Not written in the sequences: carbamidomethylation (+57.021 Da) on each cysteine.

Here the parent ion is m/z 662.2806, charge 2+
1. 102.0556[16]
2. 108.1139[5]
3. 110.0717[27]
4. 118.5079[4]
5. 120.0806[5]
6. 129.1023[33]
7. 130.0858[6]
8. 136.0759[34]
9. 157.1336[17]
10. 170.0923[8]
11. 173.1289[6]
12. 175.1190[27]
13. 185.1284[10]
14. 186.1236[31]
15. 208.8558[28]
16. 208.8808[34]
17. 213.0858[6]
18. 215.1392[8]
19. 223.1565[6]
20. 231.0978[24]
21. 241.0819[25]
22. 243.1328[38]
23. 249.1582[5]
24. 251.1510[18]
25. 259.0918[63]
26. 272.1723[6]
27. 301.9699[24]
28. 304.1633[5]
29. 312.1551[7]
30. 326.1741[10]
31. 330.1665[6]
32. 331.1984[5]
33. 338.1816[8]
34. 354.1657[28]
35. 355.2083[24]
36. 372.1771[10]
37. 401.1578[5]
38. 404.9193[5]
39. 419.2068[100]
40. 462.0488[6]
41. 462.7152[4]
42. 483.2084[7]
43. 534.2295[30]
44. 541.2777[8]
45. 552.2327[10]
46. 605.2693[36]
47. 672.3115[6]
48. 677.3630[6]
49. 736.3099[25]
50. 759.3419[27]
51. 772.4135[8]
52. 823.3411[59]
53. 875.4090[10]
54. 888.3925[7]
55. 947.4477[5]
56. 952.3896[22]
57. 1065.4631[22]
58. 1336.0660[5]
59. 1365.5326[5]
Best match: EELESMADPM(+15.99)R (confidence 0.99)
Modified residues: oxidation on M10
Error: -1.2 ppm
Cleavages seen: 8 of 10
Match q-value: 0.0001
Order not shown by the fragments: P9-M10
Assigned peaks: 102.0556 is a(1), 175.1190 is y(1), 213.0858 is int. DP, 215.1392 is int. EL-28, 231.0978 is a(2), 241.0819 is b(2)-18, 243.1328 is int. EL, 259.0918 is b(2), 312.1551 is int. LES-18, 330.1665 is int. LES, 354.1657 is b(3)-18, 355.2083 is y(3)-64, 372.1771 is b(3), 419.2068 is y(3), 483.2084 is b(4)-18, 534.2295 is y(4), 605.2693 is y(5), 672.3115 is y(6)-64, 736.3099 is y(6), 759.3419 is y(7)-64, 823.3411 is y(7), 952.3896 is y(8), 1065.4631 is y(9)

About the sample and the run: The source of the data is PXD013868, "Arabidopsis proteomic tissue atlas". Biological source: Arabidopsis thaliana. Sample conditions: strain: Columbia-0; genotype: wild type. Cleavage enzyme: trypsin. Instrument: Q Exactive HF (fragmentation by HCD).